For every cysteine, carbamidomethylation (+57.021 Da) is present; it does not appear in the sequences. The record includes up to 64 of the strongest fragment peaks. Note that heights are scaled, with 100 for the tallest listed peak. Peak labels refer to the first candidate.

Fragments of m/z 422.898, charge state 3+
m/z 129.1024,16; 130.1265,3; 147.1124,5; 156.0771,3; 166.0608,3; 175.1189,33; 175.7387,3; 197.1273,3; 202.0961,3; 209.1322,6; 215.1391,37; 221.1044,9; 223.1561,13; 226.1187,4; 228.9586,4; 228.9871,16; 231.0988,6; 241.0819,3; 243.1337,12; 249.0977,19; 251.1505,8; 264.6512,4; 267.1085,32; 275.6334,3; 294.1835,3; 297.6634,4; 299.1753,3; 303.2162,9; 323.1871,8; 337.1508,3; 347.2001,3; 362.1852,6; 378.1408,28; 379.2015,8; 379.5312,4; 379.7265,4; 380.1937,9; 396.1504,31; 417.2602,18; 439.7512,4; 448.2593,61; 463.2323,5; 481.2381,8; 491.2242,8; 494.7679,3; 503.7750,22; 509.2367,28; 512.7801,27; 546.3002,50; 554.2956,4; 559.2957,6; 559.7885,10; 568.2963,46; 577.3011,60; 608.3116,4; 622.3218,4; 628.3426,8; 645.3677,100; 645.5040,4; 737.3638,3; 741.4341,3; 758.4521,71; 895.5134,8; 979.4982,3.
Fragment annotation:
y1	175.12
y5	645.37
y5++	323.19
y6	758.45
y6++	379.73
y7	895.51
y7++	448.26
y7+++	299.18
y8++	512.78
y9++	577.30
b2	243.13
b4	509.24
b5	622.32
y5-NH3	628.34
y8-H2O++	503.78
y9-H2O++	568.30
b4-H2O	491.22
a2	215.14
a4	481.24
internal HL-CO	223.16
internal EH-H2O	249.10
internal HL	251.15
internal EH	267.11
internal EHL-H2O	362.19
internal EEH-H2O	378.14
internal EHL	380.19
internal EEH	396.15
Shortlist:
1. IEEHLKLDNR (near certain, 99%)
Formula: C54H91N17O18 | Calculated monoisotopic mass: 1265.6728 Da | Backbone bonds with an ion: 6 of 9 | Measured neutral mass: 1265.672 Da | Stretches of unproven order: K6-N9

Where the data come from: Conditions of this sample: organism: Metallosphaera javensis and Candidatus Micrarchaeota ARM-1; material: whole cells; treatment: co-culture with symbiont ARM-1. Enzyme used for proteolysis: trypsin. Spectra were recorded on Orbitrap Exploris 480 using HCD fragmentation.